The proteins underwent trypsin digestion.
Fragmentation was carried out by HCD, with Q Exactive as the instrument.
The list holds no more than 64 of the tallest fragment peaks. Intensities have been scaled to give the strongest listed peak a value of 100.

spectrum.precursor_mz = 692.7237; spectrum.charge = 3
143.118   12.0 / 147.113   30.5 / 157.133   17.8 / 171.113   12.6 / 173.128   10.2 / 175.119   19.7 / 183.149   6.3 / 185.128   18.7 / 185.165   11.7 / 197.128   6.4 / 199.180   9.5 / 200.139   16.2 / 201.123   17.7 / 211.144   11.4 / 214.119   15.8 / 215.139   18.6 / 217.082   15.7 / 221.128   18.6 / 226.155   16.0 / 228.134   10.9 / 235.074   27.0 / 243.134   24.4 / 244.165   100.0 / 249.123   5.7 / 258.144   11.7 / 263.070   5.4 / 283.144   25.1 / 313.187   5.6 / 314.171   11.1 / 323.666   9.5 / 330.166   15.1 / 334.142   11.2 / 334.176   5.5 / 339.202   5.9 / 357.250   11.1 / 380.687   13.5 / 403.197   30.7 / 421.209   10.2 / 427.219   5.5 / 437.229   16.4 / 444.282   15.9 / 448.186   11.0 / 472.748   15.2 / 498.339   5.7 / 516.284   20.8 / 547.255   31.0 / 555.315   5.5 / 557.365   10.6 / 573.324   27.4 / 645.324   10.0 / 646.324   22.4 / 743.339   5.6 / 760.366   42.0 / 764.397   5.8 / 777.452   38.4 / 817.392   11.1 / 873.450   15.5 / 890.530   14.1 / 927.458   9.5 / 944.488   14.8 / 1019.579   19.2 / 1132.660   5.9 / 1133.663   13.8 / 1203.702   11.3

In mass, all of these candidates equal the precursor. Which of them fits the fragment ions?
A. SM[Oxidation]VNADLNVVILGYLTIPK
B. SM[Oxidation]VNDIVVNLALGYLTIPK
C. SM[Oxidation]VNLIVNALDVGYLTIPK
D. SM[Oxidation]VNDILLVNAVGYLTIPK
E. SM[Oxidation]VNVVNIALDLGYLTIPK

Answer: E (SM[Oxidation]VNVVNIALDLGYLTIPK).

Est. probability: 99%
Interpreted peaks: y2 (244.17), b7 (760.37), b5 (547.26), y1 (147.11), b2 (235.07), b6 (646.32), y9 (1019.58), y2-H2O (226.16), b8 (873.45), b9 (944.49), y11 (1203.70), b3 (334.14), y3 (357.25), b4 (448.19), b9-NH3 (927.46), y10 (1132.66), b7-NH3 (743.34), internal-VNV (313.19), internal-LGY (334.18)